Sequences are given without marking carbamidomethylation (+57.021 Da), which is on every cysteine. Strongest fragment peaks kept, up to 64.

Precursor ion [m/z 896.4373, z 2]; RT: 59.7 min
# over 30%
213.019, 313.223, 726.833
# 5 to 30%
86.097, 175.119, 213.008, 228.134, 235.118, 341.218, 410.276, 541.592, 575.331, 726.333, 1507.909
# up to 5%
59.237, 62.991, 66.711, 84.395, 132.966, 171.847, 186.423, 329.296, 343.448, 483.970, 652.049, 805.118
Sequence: LGGIPHDTYGMTSTSVR (prob. 0.90)
PTMs: none | Theoretical neutral mass: 1790.8621 Da | Precursor mass error: -1.2 ppm | Cleavages seen: 4 of 16 | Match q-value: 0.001 | Species: Cryptococcus neoformans
Peak annotations:
Imm-L/I	86.097
y1	175.119
b3	228.134
a4	313.223
b4	341.218
b6	575.331
y13^2	726.333
y13^2 isotope	726.833

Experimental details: Origin (species): Cryptococcus neoformans VNI. Cells were broken by bead beating in lysis buffer and the cytoplasmic extract was cleaned on a concentrator gel. Proteins were reduced, alkylated and digested in-gel with trypsin. Label-free nanoLC-MS/MS was run on an EASY-nLC1000 with a Q Exactive HF. Sample details: strain: clinical isolate 2807 (VNI); material: cytoplasmic protein extract of yeast cells; medium: minimal medium. The sample was digested using trypsin. Which instrument? Q Exactive HF.